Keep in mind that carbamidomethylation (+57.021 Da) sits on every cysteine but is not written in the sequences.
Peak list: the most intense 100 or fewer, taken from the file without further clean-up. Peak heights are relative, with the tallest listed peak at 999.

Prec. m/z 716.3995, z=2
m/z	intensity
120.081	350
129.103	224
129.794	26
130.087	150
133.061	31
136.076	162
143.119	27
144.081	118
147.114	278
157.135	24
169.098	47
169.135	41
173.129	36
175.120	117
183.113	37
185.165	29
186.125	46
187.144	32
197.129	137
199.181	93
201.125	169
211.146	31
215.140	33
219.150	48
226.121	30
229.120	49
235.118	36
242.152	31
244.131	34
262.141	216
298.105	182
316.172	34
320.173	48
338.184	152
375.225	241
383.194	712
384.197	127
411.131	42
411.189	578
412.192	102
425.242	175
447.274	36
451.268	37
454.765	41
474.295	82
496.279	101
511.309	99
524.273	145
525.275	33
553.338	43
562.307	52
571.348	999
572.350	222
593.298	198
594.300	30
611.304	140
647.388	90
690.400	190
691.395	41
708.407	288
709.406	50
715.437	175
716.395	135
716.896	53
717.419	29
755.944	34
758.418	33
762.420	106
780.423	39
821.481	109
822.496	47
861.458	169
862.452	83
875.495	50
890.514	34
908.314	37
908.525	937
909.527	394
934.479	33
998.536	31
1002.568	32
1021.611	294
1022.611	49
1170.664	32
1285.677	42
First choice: (-18.01)-EADLISLHPVLDK (moderate)
Observed mass: 1430.784 Da
Marked peaks: y1-H2O = 129.10 | y1-NH3 = 130.09 | y1 = 147.11 | int. PV-CO = 169.14 | int. IS-CO = 173.13 | int. IS-H2O = 183.11 | int. PV = 197.13 | int. IS = 201.13 | int. DL = 229.12 | int. HP = 235.12 | y2-H2O = 244.13 | y2 = 262.14 | b3 = 298.11 | int. SLH-H2O = 320.17 | int. SLH = 338.18 | y3 = 375.23 | a4 = 383.19 | a4 iso1 = 384.20 | b4 = 411.19 | b4 iso1 = 412.19 | int. PVLD = 425.24 | int. LHPV = 447.27 | int. ISLH = 451.27 | y8 2+ = 454.77 | y4 = 474.30 | a5 = 496.28 | y9 2+ = 511.31 | b5 = 524.27 | b5 iso1 = 525.28 | y5-H2O = 553.34 | y5 = 571.35 | y5 iso1 = 572.35 | b6-H2O = 593.30 | b6-H2O iso1 = 594.30 | b6 = 611.30 | y6-H2O = 690.40 | y6 = 708.41 | y6 iso1 = 709.41 | precursor 2+ = 716.40 | precursor 2+ iso1 = 716.90 | b8 = 861.46 | y8-H2O = 890.51 | y8 = 908.53 | y8 iso1 = 909.53 | y9 = 1021.61 | y9 iso1 = 1022.61 | b11 = 1170.66 | b12 = 1285.68

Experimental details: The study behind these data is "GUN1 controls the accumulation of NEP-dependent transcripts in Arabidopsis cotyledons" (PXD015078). The analysed material came from Arabidopsis thaliana. For digestion, trypsin was used. Source instrument: Q Exactive.